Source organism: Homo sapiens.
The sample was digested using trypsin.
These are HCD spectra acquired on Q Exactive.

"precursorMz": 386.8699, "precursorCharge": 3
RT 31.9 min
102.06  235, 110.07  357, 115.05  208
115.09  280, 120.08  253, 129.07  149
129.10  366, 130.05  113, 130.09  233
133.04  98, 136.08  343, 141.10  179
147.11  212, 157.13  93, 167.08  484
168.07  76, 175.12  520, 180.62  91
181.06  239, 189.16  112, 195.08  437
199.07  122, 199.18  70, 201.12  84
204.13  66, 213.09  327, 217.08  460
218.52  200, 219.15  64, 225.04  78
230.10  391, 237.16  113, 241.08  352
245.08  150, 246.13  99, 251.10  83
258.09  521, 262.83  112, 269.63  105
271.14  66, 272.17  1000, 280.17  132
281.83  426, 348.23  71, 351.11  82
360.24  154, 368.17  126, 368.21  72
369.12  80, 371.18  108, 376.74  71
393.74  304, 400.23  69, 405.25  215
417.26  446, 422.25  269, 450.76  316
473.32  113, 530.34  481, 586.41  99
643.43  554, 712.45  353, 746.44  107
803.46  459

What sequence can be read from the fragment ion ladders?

A neutral mass of 1157.588 Da follows from the precursor at m/z 386.8699 with charge 3+.

y series, C-terminal end first, starting from the mass of water plus a proton (19.018):
y1 175.12: +156.10 = R
y(n) 417.26: +242.14 = tentatively E + L/I, or K + N, order unknown
y(n) 530.34: +113.08 = L/I
y(n) 643.43: +113.09 = L/I
y(n) 803.46: +160.03 = C(+57.02)
Beyond the last y ion, up to the whole peptide (MH+): 355.14 = a gap, left open

Reading, N- to C-terminus: [355.14 Da]C[Carbamidomethyl]LL[242.14 Da]R (unresolved stretches are given as masses). Each L may be isoleucine.

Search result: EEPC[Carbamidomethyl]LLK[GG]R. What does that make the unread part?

EEP weighs 355.138, for the gap of 355.14.
K[GG] weighs 242.138, for the gap of 242.14.
Total: 1157.586 Da calculated, 1157.588 Da from the precursor.

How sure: confident
Peak assignments: y_1+ = 175.12 | y_2+ = 417.26 | y_3+ = 530.34 | y_4+ = 643.43 | y_5+ = 803.46 | y_6++ = 450.76 | y_2-NH3+ = 400.23 | b_2-H2O+ = 241.08 | a_1+ = 102.06 | internal PC[Carbamidomethyl]L = 371.18 | immonium C(cam) = 133.04